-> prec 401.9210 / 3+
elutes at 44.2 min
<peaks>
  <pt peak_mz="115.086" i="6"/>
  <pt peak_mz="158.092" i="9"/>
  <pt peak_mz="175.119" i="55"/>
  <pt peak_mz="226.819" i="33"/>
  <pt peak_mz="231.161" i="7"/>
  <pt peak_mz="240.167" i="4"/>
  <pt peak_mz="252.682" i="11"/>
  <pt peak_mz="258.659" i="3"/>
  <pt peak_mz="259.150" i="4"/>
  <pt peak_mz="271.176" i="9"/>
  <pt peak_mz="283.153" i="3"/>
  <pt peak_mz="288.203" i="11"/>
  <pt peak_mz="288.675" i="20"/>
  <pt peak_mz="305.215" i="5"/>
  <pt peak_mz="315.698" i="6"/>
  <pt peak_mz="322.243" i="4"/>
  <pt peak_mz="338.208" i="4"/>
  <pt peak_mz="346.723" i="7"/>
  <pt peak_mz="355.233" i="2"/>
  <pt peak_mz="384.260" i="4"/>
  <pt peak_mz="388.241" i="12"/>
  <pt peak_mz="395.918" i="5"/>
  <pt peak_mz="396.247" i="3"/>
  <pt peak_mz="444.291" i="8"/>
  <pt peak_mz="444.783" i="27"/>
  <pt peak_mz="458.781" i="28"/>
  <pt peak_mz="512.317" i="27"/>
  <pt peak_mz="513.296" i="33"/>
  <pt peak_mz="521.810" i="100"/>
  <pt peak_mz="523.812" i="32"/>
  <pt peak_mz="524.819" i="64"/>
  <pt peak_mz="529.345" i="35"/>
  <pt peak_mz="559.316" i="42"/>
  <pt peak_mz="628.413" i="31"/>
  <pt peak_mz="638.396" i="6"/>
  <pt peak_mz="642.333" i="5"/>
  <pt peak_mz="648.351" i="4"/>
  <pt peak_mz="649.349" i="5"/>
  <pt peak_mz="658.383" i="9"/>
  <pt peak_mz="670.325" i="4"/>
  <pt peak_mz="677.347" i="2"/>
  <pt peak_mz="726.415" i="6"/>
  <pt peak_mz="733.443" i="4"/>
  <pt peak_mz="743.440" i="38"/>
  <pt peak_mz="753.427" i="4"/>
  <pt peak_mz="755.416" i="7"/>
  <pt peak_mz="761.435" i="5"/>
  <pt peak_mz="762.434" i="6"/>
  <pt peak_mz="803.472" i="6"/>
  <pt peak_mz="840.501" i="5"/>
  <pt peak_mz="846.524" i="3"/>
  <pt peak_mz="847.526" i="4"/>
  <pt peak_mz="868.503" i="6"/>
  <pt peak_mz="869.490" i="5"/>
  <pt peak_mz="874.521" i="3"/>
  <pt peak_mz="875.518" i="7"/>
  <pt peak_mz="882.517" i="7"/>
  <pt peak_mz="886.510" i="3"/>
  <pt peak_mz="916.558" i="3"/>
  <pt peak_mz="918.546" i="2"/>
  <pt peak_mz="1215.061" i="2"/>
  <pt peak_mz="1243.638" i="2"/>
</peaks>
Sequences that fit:
* [+304.2071]-RDVQILR: 0.60
* [+304.2071]-RDVQLLR: 0.35
Measured neutral mass: 1202.741 Da
Explained peaks for the leading candidate:
* 175.119 = y1
* 559.316 = b2-NH3
* 743.440 = y6
* 529.345 = y4
* 628.413 = y5
* 458.781 = b5²⁺
* 512.317 = y4-NH3
* 288.675 = b2²⁺
* 288.203 = y2
* 158.092 = y1-NH3
* 658.383 = b3-NH3
* 271.176 = y2-NH3
* 231.161 = b1²⁺
* 803.472 = b4
* 726.415 = y6-NH3
* 395.918 = parent-H2O³⁺
* 305.215 = intact tag
* 338.208 = b3²⁺
* 384.260 = y3-NH3
* 396.247 = parent-NH3³⁺
* 916.558 = b5
* 355.233 = internal QIL

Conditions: The protease here was trypsin. Recorded on Orbitrap Fusion Lumos.